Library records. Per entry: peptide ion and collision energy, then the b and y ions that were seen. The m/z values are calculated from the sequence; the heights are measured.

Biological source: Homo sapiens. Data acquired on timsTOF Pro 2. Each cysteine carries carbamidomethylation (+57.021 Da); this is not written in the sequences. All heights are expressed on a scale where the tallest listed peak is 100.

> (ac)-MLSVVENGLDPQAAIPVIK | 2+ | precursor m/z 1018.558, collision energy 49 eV
456.3181 100 (y_4)
473.2428 29 (b_4)
569.4021 20 (y_5)
572.3112 72 (b_5)
711.4763 49 (y_7)
872.4182 21 (b_8)
936.5877 34 (y_9)
1051.6146 28 (y_10)
1335.7631 33 (y_13)
1464.8057 36 (y_14)

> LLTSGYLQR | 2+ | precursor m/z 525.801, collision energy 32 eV
227.1754 19 (b_2)
303.1775 24 (y_2)
416.2616 15 (y_3)
579.3250 15 (y_4)
635.3399 19 (b_6)
636.3464 55 (y_5)
723.3784 87 (y_6)
824.4261 100 (y_7)
937.5101 41 (y_8)

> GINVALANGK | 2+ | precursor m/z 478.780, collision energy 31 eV
285.1557 46 (b_3)
318.1772 54 (y_3)
389.2143 45 (y_4)
502.2984 79 (y_5)
573.3355 100 (y_6)
672.4039 49 (y_7)
753.4254 46 (b_8)
786.4468 56 (y_8)